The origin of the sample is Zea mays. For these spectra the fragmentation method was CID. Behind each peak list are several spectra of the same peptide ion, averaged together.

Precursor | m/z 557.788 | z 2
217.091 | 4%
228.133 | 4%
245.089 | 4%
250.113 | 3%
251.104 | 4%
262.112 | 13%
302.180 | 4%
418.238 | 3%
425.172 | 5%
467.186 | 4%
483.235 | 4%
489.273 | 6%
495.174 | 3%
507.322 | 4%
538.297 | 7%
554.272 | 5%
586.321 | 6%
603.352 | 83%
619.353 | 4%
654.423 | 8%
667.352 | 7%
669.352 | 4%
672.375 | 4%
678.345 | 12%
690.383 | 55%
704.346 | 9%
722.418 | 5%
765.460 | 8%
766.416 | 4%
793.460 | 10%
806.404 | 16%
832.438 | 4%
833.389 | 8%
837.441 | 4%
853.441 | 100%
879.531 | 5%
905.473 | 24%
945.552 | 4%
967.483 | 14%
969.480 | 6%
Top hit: FNYSPAFLR (confidence 0.99)
Calculated monoisotopic mass: 1113.5607 Da
Share of listed intensity explained: 63%
Annotation:
853.44,y7
603.35,y5
690.38,y6
967.48,y8
262.11,b2
586.32,y5-NH3
489.27,y4-NH3
425.17,b3
672.38,y6-H2O
245.09,b2-NH3
302.18,y5++
418.24,y3-NH3
495.17,b4-NH3